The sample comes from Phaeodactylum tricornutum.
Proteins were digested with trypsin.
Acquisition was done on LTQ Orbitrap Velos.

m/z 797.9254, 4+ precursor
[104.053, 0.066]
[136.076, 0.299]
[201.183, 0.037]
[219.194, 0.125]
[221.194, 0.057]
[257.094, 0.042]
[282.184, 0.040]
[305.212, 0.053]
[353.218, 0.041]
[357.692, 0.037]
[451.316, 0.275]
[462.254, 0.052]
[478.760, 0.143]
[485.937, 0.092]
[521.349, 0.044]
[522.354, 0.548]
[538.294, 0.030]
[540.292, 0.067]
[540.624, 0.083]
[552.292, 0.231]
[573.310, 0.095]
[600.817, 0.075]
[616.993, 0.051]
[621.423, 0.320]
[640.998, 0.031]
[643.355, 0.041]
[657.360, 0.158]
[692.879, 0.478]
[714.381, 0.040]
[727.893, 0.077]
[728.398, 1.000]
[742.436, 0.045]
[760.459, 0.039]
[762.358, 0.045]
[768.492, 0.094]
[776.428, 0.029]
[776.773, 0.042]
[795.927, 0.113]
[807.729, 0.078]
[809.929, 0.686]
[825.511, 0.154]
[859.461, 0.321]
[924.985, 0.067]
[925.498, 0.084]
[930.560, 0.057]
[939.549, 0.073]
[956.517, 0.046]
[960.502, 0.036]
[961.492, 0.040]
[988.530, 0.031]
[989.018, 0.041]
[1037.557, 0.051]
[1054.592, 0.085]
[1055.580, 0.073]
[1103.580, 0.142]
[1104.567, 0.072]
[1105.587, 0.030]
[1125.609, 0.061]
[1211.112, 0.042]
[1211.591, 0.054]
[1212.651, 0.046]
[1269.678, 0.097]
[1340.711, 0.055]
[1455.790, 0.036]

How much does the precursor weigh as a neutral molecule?
The m/z less the proton mass (1.00728), all multiplied by 4, is 3187.672 Da.

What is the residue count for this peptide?
Residue count: 25.

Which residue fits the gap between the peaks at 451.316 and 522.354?
The difference is 71.038, which corresponds to alanine (A), residue mass 71.037.

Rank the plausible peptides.
(+304.21)-NTGHLEFPLAAYVMAGSADNGFVAK(+304.21), 0.99

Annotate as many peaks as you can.
y1 +K(+304.21) = 451.316; y2 +A = 522.354; y3 +V = 621.423; y4 +F = 768.492; y5 +G = 825.511; y6 +N = 939.549; y7 +D = 1054.592; y8 +A = 1125.609; y9 +S = 1212.651; y10 +G = 1269.678; y11 +A = 1340.711; b4 = 714.381; b4^2 = 357.692; b6 +LE = 956.517; b6^2 = 478.760; b7 +F = 1103.580; b7^2 = 552.292; b8^2 +P = 600.817; b9^2 +L = 657.360; b10^2 +A = 692.879; b11 +A = 1455.790; b11^2 = 728.398; b12^2 +Y = 809.929; b13^2 +V = 859.461; b14^2 +M = 924.985; b15^2 +A = 960.502; b16^2 +G = 989.018; y7-NH3 = 1037.557; internal-PLAA = 353.218; imm(M) = 104.053; imm(Y) = 136.076; intact tag = 305.212

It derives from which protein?
Uncharacterized protein (PTTT1_LOCUS37588, A0A8J9X4X0), residues 116 to 140.